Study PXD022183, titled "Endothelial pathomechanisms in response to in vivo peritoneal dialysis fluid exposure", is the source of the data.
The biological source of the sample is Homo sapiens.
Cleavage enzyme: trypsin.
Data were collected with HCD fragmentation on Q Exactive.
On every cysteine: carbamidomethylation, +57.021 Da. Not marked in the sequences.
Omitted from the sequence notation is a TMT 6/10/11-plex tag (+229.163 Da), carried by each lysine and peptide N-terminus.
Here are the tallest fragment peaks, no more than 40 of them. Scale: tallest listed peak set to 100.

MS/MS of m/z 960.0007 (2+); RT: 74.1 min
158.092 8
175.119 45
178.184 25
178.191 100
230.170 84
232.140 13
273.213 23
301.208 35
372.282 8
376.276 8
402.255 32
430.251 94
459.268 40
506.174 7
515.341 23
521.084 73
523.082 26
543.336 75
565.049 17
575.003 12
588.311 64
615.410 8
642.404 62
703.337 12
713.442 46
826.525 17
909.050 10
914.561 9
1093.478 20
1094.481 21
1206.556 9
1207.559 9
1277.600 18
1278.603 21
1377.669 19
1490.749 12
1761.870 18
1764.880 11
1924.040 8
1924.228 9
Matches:
  AELVAISSSEDEGNLR: 99%
Chemical formula: C77[13C]4H136N21[15N]O31 | Calculated mass: 1917.9846 Da | Precursor mass error: +1.1 ppm | Matched intensity: 66% | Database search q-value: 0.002 | Taxon: Homo sapiens
Assignments:
175.119: y1
459.268: y4
588.311: y5
703.337: y6
1093.478: y10
1206.556: y11
1277.600: y12
301.208: b1
430.251: b2
543.336: b3
642.404: b4
713.442: b5
826.525: b6
158.092: y1-NH3
273.213: a1
402.255: a2
515.341: a3
230.170: whole tag
1094.481: y10 isotope
1207.559: y11 isotope
1278.603: y12 isotope